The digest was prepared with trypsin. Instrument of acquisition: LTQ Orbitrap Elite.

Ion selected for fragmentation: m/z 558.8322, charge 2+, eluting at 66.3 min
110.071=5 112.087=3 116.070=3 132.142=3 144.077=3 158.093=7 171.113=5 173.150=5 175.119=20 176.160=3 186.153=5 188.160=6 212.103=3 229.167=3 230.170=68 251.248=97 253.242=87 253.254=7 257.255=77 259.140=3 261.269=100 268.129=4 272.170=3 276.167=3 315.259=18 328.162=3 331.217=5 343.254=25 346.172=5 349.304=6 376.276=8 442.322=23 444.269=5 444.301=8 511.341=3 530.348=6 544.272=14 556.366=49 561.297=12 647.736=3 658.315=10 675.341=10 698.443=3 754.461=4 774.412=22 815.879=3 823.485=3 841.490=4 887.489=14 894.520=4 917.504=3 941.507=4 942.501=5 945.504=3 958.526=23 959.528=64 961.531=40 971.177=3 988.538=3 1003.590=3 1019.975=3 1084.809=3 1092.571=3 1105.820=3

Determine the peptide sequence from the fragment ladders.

The neutral mass is 1115.650 Da for the 2+ precursor at m/z 558.8322.

y ions: C-terminus first, starting mass water plus a proton (19.018):
y1 175.119: +156.101 = R
y2 276.167: +101.048 = T
y(n) 561.297: +285.130 = perhaps E + R, or V + W (order unknown)
y(n) 675.341: +114.044 = N
y(n) 774.412: +99.071 = V
MH+ minus the last y ion: 342.25 = L/I with the terminal +229.16

b series, read from the N-terminus, starting from a proton (1.007):
b1 343.254: +342.247 = L/I with the terminal +229.16
b2 442.322: +99.068 = V
b3 556.366: +114.044 = N
b5 754.461: +198.095 = perhaps P + T (order unknown)
b6 841.490: +87.029 = S
From the final b ion to the whole peptide (MH+ minus water): 257.16 = perhaps R + T (order unknown)

Reading, N- to C-terminus: (+229.16)-LVN{198.095}STR (unresolved stretches are given as masses). I and L are not distinguished.

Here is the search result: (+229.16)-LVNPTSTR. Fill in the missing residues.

198.095 Da is PT, whose residues add up to 198.100.
The whole peptide comes to 1115.650 Da, against 1115.650 measured.

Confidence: 99%
Ion assignments: [(175.119, "y1+ +R"), (276.167, "y2+ +T"), (561.297, "y5+ +PTS"), (675.341, "y6+ +N"), (774.412, "y7+ +V"), (343.254, "b1+ +(+229.16)-L"), (442.322, "b2+ +V"), (556.366, "b3+ +N"), (754.461, "b5+ +PT"), (841.490, "b6+ +S"), (158.093, "y1-NH3+"), (259.140, "y2-NH3+"), (346.172, "y3-NH3+"), (544.272, "y5-NH3+"), (658.315, "y6-NH3+"), (823.485, "b6-H2O+"), (315.259, "a1+"), (112.087, "immonium R-NH3"), (230.170, "cleaved tag")]